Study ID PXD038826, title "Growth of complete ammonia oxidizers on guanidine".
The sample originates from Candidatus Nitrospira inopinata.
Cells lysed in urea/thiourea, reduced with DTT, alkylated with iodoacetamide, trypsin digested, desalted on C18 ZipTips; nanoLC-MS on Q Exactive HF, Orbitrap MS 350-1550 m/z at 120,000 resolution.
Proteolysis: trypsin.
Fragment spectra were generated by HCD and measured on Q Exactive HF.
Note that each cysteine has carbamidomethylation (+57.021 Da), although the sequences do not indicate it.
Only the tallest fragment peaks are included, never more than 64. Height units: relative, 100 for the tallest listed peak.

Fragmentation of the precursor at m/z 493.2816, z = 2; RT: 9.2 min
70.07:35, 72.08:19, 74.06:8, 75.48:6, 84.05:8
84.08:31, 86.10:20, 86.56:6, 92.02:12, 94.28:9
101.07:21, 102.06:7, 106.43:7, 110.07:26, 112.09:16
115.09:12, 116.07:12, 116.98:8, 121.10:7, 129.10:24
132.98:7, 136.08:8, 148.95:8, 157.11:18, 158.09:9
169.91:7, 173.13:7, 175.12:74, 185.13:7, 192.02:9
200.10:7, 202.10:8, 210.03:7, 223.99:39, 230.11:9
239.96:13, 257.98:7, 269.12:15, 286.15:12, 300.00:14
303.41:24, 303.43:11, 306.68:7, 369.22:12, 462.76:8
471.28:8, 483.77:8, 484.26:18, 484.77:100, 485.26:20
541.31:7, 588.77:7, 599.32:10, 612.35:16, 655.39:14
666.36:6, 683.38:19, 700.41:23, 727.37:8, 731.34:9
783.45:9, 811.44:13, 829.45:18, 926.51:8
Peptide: REAAIAAQR
Match probability: 99%
Next best: n/a
Calculated monoisotopic mass: 984.5465 Da
Mass error: +2.2 ppm
Explained intensity: 45%
Neutral mass: 984.549 Da
Fragment annotation: 84.05 imm E-H2O, 86.10 imm L/I, 101.07 imm Q, 102.06 imm E, 112.09 imm R-NH3, 157.11 y1-H2O, 158.09 y1-NH3, 175.12 y1, 269.12 b2-NH3, 286.15 b2, 306.68 b6^2+, 484.77 precursor-NH3^2+, 541.31 b5, 612.35 b6, 655.39 a7, 666.36 b7-NH3, 683.38 b7, 700.41 y7, 783.45 a8, 811.44 b8, 829.45 y8